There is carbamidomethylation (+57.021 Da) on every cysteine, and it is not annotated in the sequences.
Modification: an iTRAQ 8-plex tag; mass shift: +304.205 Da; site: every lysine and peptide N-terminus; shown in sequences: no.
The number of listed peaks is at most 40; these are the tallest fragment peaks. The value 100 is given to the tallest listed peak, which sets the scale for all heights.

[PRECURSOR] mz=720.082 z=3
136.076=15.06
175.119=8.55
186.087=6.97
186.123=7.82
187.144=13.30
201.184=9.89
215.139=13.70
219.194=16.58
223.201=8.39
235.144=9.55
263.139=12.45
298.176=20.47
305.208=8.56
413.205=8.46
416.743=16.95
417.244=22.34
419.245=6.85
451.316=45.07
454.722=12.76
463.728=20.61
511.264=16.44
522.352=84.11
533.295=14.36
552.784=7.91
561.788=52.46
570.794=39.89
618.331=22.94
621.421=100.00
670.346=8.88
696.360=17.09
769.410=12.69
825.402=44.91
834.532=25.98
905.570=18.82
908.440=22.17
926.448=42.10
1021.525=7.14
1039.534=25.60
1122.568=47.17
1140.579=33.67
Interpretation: NNYETITIANVVAK, very strong
Monoisotopic mass: 2157.2255 Da
Backbone bonds with an ion: 11 of 13
Source protein: Cathepsin propeptide inhibitor domain-containing protein (PTTT1_LOCUS477, A0A8J9S156)
Protein positions: 81-94
Precursor neutral mass: 2157.224 Da
Fragment annotation: 136.076 is imm(Y); 186.087 is int(AN); 187.144 is int(TI-CO); 215.139 is int(TI); 451.316 is y1; 522.352 is y2; 533.295 is b2; 621.421 is y3; 696.360 is b3; 825.402 is b4; 834.532 is y5; 905.570 is y6; 908.440 is b5-H2O; 926.448 is b5; 1021.525 is b6-H2O; 1039.534 is b6; 1122.568 is b7-H2O; 1140.579 is b7

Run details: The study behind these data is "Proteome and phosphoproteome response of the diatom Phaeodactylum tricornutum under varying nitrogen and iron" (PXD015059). Species sampled: Phaeodactylum tricornutum. Sample conditions: material: cells. Digestion was done with trypsin. Spectra were acquired on LTQ Orbitrap Velos.